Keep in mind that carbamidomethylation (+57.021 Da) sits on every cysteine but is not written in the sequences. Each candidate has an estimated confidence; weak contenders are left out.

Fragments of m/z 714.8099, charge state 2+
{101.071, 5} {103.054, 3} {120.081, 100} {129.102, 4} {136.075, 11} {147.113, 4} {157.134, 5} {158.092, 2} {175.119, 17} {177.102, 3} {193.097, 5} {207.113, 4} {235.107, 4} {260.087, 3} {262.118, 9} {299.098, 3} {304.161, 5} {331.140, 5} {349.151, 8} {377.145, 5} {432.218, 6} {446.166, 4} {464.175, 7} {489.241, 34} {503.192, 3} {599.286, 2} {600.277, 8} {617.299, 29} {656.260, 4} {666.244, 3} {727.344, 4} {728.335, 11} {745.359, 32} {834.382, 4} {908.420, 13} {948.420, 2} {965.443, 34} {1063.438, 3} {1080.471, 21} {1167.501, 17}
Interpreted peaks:
* 175.119 = y1 +R
* 304.161 = y2 +E
* 432.218 = y4 +GA
* 489.241 = y5 +G
* 617.299 = y6 +Q
* 745.359 = y7 +Q
* 908.420 = y8 +Y
* 965.443 = y9 +G
* 1080.471 = y10 +D
* 1167.501 = y11 +S
* 262.118 = b3 +GGF
* 349.151 = b4 +S
* 464.175 = b5 +D
* 158.092 = y1-NH3
* 599.286 = y6-H2O
* 600.277 = y6-NH3
* 727.344 = y7-H2O
* 728.335 = y7-NH3
* 948.420 = y9-NH3
* 1063.438 = y10-NH3
* 331.140 = b4-H2O
* 446.166 = b5-H2O
* 503.192 = b6-H2O
* 207.113 = FS-CO internal
* 235.107 = FS internal
* 260.087 = SDG internal
* 101.071 = immonium Q
* 120.081 = immonium F
* 136.075 = immonium Y
Likeliest peptide: GGFSDGYQQGGAER (confident, 99%)
Calculated mass: 1427.6066 Da
Precursor error: -0.9 ppm
Cleavages seen: 10 of 13
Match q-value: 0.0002
From protein: Uncharacterized protein (D9Q98_006048, A0A9D4TWV1)
Protein positions: 224-237
Measured neutral mass: 1427.605 Da
Residues the ladder does not order: G1-F3, G11-A12

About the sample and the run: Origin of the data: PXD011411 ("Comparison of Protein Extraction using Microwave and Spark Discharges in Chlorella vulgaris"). Sample source (organism): Chlorella vulgaris. Recorded for this sample: material: whole cells; treatment: spark discharge; extract: pellet; time: directly processed. Digestion of the proteins employed trypsin. MS instrument: Q Exactive | fragmentation: HCD.